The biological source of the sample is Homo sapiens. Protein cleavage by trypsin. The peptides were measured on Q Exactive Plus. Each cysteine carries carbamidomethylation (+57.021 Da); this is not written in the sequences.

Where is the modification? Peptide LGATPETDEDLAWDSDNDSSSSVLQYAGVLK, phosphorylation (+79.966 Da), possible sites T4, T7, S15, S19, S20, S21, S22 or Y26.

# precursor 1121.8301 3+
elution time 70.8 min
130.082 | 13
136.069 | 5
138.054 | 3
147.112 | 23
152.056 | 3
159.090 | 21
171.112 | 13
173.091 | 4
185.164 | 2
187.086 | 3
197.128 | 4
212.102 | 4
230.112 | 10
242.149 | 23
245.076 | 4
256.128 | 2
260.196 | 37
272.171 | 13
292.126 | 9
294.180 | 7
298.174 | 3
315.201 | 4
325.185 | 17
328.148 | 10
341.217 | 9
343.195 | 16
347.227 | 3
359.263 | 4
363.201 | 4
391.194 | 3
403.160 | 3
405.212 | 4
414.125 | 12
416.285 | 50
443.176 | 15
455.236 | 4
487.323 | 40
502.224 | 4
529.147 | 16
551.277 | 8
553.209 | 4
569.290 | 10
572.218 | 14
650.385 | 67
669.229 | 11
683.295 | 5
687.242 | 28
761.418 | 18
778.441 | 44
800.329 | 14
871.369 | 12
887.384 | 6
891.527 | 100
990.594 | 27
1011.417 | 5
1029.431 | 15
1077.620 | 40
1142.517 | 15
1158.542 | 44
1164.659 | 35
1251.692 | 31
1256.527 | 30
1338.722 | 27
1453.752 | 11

S15 bears the modification, and the peptide is LGATPETDEDLAWDS(ph)DNDSSSSVLQYAGVLK. Modification at S15 explains y13 at 1338.722 and y14 at 1453.752; modification at S19 does not. The site that agrees with y12 at 1251.692, y13 at 1338.722 and y14 at 1453.752 is S15 and not S20. Evidence: y11 at 1164.659, y12 at 1251.692 and y13 at 1338.722. Fits S15. Does not fit S21.

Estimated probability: 98%
Assigned peaks:
mz,ion
147.112,y1
159.090,imm W
171.112,b2
173.091,int AT
212.102,int GAT-H2O
230.112,int GAT
242.149,b3
245.076,int DE
260.196,y2
292.126,int QY
315.201,a4
325.185,b4-H2O
328.148,int TPE
341.217,int VLQ
343.195,b4
359.263,y3
391.194,int YAGV
405.212,int LQY
416.285,y4
443.176,int PETD
487.323,y5
551.277,b6-H2O
569.290,b6
572.218,int PETDE
650.385,y6
687.242,int PETDED
761.418,y7-NH3
778.441,y7
891.527,y8
990.594,y9
1011.417,b10-H2O
1029.431,b10
1077.620,y10
1142.517,b11
1164.659,y11
1251.692,y12
1338.722,y13
1453.752,y14